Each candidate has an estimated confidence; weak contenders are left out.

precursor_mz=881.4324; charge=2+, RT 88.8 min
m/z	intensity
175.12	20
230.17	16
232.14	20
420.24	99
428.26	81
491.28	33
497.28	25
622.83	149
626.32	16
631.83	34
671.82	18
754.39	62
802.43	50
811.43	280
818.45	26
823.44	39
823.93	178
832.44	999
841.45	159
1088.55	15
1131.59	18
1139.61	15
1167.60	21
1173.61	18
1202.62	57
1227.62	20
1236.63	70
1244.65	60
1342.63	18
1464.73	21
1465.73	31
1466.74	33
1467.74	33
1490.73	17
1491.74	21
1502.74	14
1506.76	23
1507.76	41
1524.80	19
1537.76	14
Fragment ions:
  175.12 y1
  232.14 y2
  428.26 y4
  1342.63 y11
  420.24 b1
  491.28 b2
  1167.60 b7
  497.28 y5-98
  626.32 y6-98
  1173.61 y10-98
  1244.65 y11-98
  622.83 y11-98^2
  1236.63 b8-98
  1139.61 a7
  832.44 precursor-98^2
Peptide matches:
1. [TMTpro]-DAPFFRES[Phospho]PVGR 99%
Modified residues: a TMTpro tag on the N-terminus and phosphorylation on S8
Calculated mass: 1760.8572 Da
Precursor mass error: -3.9 ppm
Matched intensity: 57%
Bond coverage: 6 of 11

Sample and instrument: Recorded for this sample: fraction: 7. Proteolysis was carried out with trypsin. Ion dissociation was performed by HCD.